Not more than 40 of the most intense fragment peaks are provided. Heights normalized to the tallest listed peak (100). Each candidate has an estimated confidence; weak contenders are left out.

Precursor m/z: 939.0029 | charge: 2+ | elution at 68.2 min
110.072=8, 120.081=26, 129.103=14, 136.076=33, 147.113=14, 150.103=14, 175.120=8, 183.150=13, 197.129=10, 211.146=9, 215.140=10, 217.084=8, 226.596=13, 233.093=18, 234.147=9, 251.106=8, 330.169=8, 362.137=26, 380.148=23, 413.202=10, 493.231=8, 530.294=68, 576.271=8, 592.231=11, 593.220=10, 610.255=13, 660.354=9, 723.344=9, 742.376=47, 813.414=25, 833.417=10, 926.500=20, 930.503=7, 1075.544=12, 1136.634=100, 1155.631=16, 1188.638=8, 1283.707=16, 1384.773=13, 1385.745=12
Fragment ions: 147.113 is y1, 530.294 is y5, 742.376 is y7, 813.414 is y8, 926.500 is y9, 1136.634 is y11, 1283.707 is y12, 251.106 is b2, 380.148 is b3, 493.231 is b4, 129.103 is y1-H2O, 233.093 is b2-H2O, 362.137 is b3-H2O, 576.271 is b5-H2O, 723.344 is b6-H2O, 183.150 is internal-PI-CO, 197.129 is internal-IT-H2O, 211.146 is internal-PI, 215.140 is internal-IT, 217.084 is internal-SE, 330.169 is internal-SEI, 120.081 is imm. F, 136.076 is imm. Y
Proposed sequence: YSEITFPILAPDPATNK
Match confidence: 0.90
Close rivals: nothing close
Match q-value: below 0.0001; Neutral mass: 1875.991 Da; Stretches of unproven order: Y1-S2, P7-I8, P11-D12, P13-N16

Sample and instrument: Organism: Arabidopsis thaliana. Sample conditions: strain: Col-0; genotype: wild type; treatment: 15N metabolic labelling. Cleavage enzyme: trypsin. The fragmentation method was HCD, and the measurements were made on Orbitrap Exploris 240.